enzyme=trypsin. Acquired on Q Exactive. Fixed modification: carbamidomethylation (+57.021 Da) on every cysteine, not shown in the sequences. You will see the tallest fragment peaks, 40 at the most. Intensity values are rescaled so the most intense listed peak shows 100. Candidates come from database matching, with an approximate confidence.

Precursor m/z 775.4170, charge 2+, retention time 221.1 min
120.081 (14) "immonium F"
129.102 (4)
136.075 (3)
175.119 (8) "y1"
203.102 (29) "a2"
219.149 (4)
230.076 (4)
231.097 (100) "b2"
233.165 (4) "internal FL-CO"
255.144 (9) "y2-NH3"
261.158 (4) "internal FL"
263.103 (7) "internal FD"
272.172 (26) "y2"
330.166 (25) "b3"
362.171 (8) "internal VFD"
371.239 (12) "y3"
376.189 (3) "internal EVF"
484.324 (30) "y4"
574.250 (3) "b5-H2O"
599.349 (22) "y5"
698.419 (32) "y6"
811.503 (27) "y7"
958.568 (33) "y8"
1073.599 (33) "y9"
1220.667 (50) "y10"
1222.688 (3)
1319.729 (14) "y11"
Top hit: TEVFDFLVDIVPR (very high)
Modifications: none; Chemical formula: C73H112N16O21; Error: +0.4 ppm; Bond coverage: 11 of 12; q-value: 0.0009; Precursor neutral mass: 1548.819 Da; Order taken from the database: T1-E2